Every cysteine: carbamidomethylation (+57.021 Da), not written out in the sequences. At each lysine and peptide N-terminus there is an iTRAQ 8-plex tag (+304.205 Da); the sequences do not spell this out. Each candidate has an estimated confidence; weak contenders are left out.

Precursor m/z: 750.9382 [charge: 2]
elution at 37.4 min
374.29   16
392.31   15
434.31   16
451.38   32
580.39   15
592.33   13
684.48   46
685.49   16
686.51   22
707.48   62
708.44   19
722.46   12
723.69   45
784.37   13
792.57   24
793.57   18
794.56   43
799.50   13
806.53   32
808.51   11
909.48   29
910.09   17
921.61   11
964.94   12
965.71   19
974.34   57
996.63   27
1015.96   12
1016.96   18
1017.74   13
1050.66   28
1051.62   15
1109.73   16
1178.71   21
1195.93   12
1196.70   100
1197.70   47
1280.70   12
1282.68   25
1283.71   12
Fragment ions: 451.38: y1, 580.39: y2, 794.56: y4, 909.48: y5, 996.63: y6, 1109.73: y7, 392.31: b1, 592.33: b3, 707.48: b4, 808.51: b5, 921.61: b6, 1050.66: b7, 434.31: y1-NH3, 708.44: b4 isotope, 1051.62: b7 isotope
Candidate sequences:
#1 SLSDTIEK, very strong, 99%
Mods: only the fixed ones; Elemental formula: C51[13C]14H113N15[15N]2O22; Calculated mass: 1499.8656 Da; Cleavages seen: 7 of 7; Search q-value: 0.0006; Order not fixed by the main ion series: none

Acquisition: The sample comes from Rattus rattus. Recorded for this sample: material: INS-1E insulinoma cells; strain: INS-1E. Peptides were generated by digestion with trypsin. Fragment spectra were generated by CID and measured on LTQ Orbitrap Velos. Low-resolution MS/MS; allow 0.5 m/z on fragment masses.